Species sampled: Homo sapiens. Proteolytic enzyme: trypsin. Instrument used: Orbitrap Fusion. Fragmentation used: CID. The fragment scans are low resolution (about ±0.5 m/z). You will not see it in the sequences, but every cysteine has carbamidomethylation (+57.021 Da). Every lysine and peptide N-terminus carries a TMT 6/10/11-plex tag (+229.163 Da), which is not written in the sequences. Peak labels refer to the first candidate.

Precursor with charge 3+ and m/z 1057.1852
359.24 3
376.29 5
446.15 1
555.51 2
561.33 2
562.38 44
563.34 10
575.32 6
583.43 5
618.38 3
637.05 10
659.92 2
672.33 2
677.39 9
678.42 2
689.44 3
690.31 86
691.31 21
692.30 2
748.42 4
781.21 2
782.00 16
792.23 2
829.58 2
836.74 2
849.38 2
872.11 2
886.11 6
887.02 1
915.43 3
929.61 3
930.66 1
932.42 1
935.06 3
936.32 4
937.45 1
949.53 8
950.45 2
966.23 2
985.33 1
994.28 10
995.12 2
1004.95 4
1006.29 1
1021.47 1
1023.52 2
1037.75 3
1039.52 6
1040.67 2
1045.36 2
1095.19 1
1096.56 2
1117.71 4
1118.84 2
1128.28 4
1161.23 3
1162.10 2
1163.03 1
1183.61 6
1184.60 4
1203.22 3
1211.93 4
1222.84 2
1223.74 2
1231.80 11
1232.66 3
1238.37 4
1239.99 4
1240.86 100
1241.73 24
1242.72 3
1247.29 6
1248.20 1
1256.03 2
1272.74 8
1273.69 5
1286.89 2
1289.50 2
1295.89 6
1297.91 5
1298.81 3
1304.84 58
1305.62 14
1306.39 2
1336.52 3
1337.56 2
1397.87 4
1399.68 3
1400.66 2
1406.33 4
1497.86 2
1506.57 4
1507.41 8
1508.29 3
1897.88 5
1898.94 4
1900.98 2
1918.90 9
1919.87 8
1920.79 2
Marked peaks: {"y1 +K": 376.29, "y3 +GE": 562.38, "y4 +N[Deamidated]": 677.39, "y5 +A": 748.42, "y8 +CST": 1096.56, "y9 +S": 1183.61, "y11 +SE": 1399.68, "y17": 1897.88, "y17^2+": 949.53, "y18^2+ +K": 1128.28, "y20^2+ +PQ": 1240.86, "y23^2+ +SED": 1406.33, "b3 +ESE": 575.32, "b4 +D": 690.31, "b6 +PQ": 915.43, "b7 +K": 1272.74, "b7^2+": 637.05, "b13^2+": 886.11, "b14^2+ +S": 929.61, "b15^2+ +E": 994.28, "b16^2+ +S": 1037.75, "b17^2+ +C": 1117.71, "b18^2+ +S": 1161.23, "b20^2+ +TA": 1247.29, "b21^2+ +N[Deamidated]": 1304.84, "y20-H2O^2+": 1231.80, "b4-H2O": 672.33, "y3 isotope": 563.34, "y4 isotope": 678.42, "b4 isotope": 691.31, "y9 isotope": 1184.60, "b7 isotope": 1273.69, "y11 isotope": 1400.66, "y17 isotope": 1898.94}
Top candidate: ESEDPQKPGSSGLSESCSTAN[Deamidated]GEK
Confidence: very high
Molecular formula: C121[13C]12H216N31[15N]3O52S
Calculated mass: 3168.5337 Da
Backbone bonds with an ion: 15 of 23
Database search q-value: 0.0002
Protein: Endothelial cell-specific chemotaxis regulator (ECSCR, Q19T08)
Residues: 156-179
Measured neutral mass: 3168.534 Da